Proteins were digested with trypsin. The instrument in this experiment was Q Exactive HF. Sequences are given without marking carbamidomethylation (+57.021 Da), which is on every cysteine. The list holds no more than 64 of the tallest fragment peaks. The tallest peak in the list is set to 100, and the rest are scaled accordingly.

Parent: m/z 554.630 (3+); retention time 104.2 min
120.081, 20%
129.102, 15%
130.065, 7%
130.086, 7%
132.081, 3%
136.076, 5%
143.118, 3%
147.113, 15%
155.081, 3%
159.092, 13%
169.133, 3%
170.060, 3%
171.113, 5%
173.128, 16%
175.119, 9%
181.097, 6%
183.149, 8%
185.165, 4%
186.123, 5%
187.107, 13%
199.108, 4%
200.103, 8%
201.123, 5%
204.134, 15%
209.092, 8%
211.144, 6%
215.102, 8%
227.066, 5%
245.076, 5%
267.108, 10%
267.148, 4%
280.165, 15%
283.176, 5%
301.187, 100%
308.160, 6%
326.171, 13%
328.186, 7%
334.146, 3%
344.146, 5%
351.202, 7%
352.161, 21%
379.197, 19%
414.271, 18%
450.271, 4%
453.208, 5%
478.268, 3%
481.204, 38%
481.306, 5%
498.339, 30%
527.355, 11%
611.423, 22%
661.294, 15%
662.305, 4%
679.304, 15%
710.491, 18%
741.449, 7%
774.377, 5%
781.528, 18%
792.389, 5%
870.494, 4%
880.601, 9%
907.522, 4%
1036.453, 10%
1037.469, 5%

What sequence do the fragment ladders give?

The precursor ion at m/z 554.630 carries charge 3+, so its neutral mass is 1660.868 Da.

y series, reading in from the C-terminus, initial value water plus a proton (19.018):
y1 147.113: +128.095 = K
y2 204.134: +57.021 = G
y3 301.187: +97.053 = P
y4 414.271: +113.084 = L/I
y5 527.355: +113.084 = L/I
y7 741.449: +214.094 = a gap that could be D + V
y8 870.494: +129.045 = E
From the final y ion to the whole peptide (MH+): 791.38 = an open gap

We read the b series from the N-terminus, starting from a proton (1.007):
b2 215.102: +214.095 = a gap that could be D + V
b3 352.161: +137.059 = H
b4 481.204: +129.043 = E
b6 679.304: +198.100 = a gap that could be P + T
b7 792.389: +113.085 = L/I
b9 1036.453: +244.064 = a gap that could be D + E

Joining the ladders at b 1036.453 and y 741.449: 115.02 = D
Joining the ladders at b 1036.453 and y 527.355: 99.07 = V

What the steps support is <gap 214.095>HE<gap 198.100>LEDVLLPGK; they leave the rest open. Any L could be I.

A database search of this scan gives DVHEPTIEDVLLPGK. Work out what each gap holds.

Gap 214.095 -> DV (214.095)
Gap 198.100 -> PT (198.100)
Total: 1660.867 Da calculated, 1660.868 Da from the precursor.

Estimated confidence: high, 99%
What each peak is: 129.102 y1-H2O | 130.086 y1-NH3 | 147.113 y1 | 155.081 int. PG | 171.113 int. PT-CO | 181.097 int. PT-H2O | 183.149 int. LP-CO | 186.123 y2-H2O | 187.107 a2 | 199.108 int. PT | 204.134 y2 | 211.144 int. LP | 215.102 b2 | 227.066 int. ED-H2O | 245.076 int. ED | 267.108 int. HE | 283.176 y3-H2O | 301.187 y3 | 328.186 int. DVL | 344.146 int. EDV | 352.161 b3 | 414.271 y4 | 453.208 a4 | 481.204 b4 | 527.355 y5 | 661.294 b6-H2O | 679.304 b6 | 741.449 y7 | 774.377 b7-H2O | 792.389 b7 | 870.494 y8 | 1036.453 b9